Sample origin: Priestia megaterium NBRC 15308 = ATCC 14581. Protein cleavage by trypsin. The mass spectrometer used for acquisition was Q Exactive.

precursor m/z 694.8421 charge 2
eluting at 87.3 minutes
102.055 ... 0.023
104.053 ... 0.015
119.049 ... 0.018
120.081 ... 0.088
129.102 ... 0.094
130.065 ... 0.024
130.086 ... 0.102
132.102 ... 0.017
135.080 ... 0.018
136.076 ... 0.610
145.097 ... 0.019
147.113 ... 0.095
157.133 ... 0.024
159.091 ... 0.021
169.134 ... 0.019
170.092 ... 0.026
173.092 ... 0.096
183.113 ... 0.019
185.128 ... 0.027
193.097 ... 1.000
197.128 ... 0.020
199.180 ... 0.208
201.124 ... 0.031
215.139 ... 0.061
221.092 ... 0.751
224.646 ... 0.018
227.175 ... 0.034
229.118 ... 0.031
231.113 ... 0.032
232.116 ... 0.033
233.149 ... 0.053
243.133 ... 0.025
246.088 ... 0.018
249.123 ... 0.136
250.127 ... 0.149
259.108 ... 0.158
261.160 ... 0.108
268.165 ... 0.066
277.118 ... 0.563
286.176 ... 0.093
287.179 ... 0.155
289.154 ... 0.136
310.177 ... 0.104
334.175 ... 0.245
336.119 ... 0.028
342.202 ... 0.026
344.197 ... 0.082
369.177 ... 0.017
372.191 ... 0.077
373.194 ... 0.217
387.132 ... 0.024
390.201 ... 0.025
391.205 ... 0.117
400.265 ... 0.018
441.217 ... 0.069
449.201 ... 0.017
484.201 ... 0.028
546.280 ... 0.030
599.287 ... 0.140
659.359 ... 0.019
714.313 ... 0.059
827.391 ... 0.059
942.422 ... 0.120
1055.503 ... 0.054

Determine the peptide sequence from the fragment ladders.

Precursor record: m/z 694.8421 | charge 2+ | neutral mass 1387.670 Da.

y series, read from the C-terminus, beginning at water plus a proton (19.018):
y1 147.113: +128.095 = K
y2 310.177: +163.064 = Y
y3 441.217: +131.040 = M
y5 599.287: +158.070 = perhaps A + S, or G + T (order unknown)
y6 714.313: +115.026 = D
y7 827.391: +113.078 = L/I
y8 942.422: +115.031 = D
y9 1055.503: +113.081 = L/I
Gap from the last y ion to MH+: 333.17 = an open gap

b fragments, read from the N-terminus, starting with one proton (1.007):
b2 221.092: +220.085 = perhaps G + Y (order unknown)
b3 334.175: +113.083 = L/I

So far the sequence reads <220.085>LLDLD<158.070>MYK, with masses in place of the unread parts. Each L may be isoleucine.

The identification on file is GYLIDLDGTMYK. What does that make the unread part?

GY weighs 220.085, for the gap of 220.085.
GT weighs 158.069, for the gap of 158.070.
The whole peptide comes to 1387.669 Da, against 1387.670 measured.

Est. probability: 99%
Assigned peaks: 104.053 = Imm-M, 129.102 = y1-18, 130.086 = y1-17, 136.076 = Imm-Y, 147.113 = y1, 193.097 = a2, 199.180 = internal-LI-28, 201.124 = internal-ID-28, 221.092 = b2, 227.175 = internal-LI, 229.118 = internal-ID, 310.177 = y2, 334.175 = b3, 342.202 = internal-LID, 441.217 = y3, 599.287 = y5, 714.313 = y6, 827.391 = y7, 942.422 = y8, 1055.503 = y9